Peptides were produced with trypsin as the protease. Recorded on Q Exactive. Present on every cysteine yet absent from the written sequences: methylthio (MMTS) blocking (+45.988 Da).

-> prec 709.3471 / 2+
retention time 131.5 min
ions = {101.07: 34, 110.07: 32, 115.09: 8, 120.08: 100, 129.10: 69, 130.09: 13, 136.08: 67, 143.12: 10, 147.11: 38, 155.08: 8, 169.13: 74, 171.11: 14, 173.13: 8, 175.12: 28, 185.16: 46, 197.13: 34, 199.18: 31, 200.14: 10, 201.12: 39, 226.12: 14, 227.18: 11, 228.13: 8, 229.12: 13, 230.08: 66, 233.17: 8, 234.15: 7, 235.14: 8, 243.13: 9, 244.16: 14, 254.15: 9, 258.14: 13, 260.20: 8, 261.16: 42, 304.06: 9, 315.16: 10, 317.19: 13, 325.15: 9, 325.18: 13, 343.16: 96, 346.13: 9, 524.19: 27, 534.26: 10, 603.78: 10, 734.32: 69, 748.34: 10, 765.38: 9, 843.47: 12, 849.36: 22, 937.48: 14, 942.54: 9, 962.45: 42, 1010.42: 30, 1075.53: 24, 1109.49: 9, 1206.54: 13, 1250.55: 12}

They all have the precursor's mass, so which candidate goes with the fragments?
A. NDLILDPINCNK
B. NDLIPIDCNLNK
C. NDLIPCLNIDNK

Best fit: A

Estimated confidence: high
Interpreted peaks: 129.10 is y1-H2O, 130.09 is y1-NH3, 147.11 is y1, 230.08 is b2, 261.16 is y2, 315.16 is a3, 325.15 is b3-H2O, 325.18 is internal PIN, 343.16 is b3, 524.19 is y4, 734.32 is y6, 849.36 is y7, 962.45 is y8, 1075.53 is y9